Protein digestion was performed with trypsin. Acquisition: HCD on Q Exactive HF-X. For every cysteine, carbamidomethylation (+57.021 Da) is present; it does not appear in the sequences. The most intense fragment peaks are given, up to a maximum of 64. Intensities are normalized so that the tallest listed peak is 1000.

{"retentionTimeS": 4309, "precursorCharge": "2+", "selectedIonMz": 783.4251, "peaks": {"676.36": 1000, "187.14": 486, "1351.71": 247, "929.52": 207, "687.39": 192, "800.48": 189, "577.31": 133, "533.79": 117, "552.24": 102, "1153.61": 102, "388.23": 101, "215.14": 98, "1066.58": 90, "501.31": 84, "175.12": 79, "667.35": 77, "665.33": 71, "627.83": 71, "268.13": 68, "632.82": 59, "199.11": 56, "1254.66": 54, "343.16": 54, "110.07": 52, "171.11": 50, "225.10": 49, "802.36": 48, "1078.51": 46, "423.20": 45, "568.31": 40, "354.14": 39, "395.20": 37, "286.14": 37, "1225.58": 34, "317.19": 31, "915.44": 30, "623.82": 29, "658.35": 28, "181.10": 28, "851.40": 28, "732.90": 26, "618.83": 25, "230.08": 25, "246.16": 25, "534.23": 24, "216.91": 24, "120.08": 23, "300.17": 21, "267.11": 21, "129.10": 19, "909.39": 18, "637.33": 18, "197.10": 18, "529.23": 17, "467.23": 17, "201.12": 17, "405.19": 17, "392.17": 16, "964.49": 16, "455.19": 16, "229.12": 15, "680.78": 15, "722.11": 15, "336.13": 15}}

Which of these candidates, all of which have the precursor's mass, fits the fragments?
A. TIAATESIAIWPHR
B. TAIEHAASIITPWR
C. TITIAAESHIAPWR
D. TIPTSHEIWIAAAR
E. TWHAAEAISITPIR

The peptide is TIPTSHEIWIAAAR (D). The b and y ions that match come to 6 for A, 2 for B, 5 for C, 19 for D and 2 for E.

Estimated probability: 99%
Assignments:
y12(2+): 676.36
a2: 187.14
y12: 1351.71
y8: 929.52
y6: 687.39
y7: 800.48
y10(2+): 577.31
y9(2+): 533.79
internal PTSHE: 552.24
y10: 1153.61
y4: 388.23
b2: 215.14
y9: 1066.58
y5: 501.31
y1: 175.12
y12-H2O(2+): 667.35
internal PTSHEI: 665.33
y11(2+): 627.83
internal PTS-H2O: 268.13
internal PT: 199.11
y11: 1254.66
imm. H: 110.07
internal PT-CO: 171.11
internal SH: 225.10
internal PTSH: 423.20
y10-H2O(2+): 568.31
internal SHE: 354.14
internal PTS: 286.14
y3: 317.19
internal PT-H2O: 181.10
y13(2+): 732.90
y11-H2O(2+): 618.83
y2: 246.16
y3-NH3: 300.17
internal HE: 267.11
b6: 637.33
internal SH-CO: 197.10
internal SHEI: 467.23
internal TSHE: 455.19
internal SHE-H2O: 336.13